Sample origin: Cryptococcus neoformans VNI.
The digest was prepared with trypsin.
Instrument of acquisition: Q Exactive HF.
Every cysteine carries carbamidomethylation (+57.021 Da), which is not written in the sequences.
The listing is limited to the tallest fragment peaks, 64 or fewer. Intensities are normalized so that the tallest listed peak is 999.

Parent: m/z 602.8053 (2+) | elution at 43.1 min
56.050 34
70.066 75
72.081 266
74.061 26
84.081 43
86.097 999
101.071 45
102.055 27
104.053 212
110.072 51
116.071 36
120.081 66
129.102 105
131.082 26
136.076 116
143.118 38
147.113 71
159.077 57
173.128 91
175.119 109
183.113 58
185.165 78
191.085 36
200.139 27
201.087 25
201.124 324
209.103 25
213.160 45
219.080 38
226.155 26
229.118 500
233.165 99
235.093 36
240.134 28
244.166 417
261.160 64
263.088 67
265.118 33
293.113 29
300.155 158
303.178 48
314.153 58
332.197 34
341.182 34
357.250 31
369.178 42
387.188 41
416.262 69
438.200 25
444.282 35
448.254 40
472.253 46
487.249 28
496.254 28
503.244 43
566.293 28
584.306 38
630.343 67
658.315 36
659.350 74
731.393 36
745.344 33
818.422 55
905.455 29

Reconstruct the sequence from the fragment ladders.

The precursor m/z of 602.8053 at charge 2+ translates to a neutral mass of 1203.596 Da.

y ions: C-terminus first, starting mass water plus a proton (19.018):
y1 147.113: +128.095 = K
y2 244.166: +97.053 = P
y3 357.250: +113.084 = L/I
y4 444.282: +87.032 = S
y 630.343: +186.061 = a gap consistent with W, or A + D, or E + G
y 731.393: +101.050 = T
y 818.422: +87.029 = S
y 905.455: +87.033 = S
Last y ion to MH+: 299.15 = a gap consistent with L/I + W

The b ions, taken from the N-terminus, build up from a proton (1.007):
b2 229.118: +228.111 = a gap consistent with D + L/I, or E + V, or M + P
b3 300.155: +71.037 = A
b4 387.188: +87.033 = S

So far the sequence reads {228.111}ASST{186.061}SLPK, with masses in place of the unread parts. L = Leu or Ile.

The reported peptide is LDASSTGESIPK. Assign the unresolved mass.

LD accounts for the 228.111 gap (calc. 228.111).
GE accounts for the 186.061 gap (calc. 186.064).
Total: 1203.598 Da calculated, 1203.596 Da from the precursor.

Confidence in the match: 99%
Labelled peaks: {"y(1)": 147.113, "y(2)": 244.166, "y(3)": 357.250, "y(4)": 444.282, "y(6)": 630.343, "y(7)": 731.393, "y(8)": 818.422, "y(9)": 905.455, "b(2)": 229.118, "b(3)": 300.155, "b(4)": 387.188, "y(1)-18": 129.102, "y(2)-18": 226.155, "b(4)-18": 369.178, "a(2)": 201.124, "int AS-28": 131.082, "int AS": 159.077, "Imm-P": 70.066, "Imm-T": 74.061, "Imm-K-17": 84.081, "Imm-L/I": 86.097, "Imm-E": 102.055}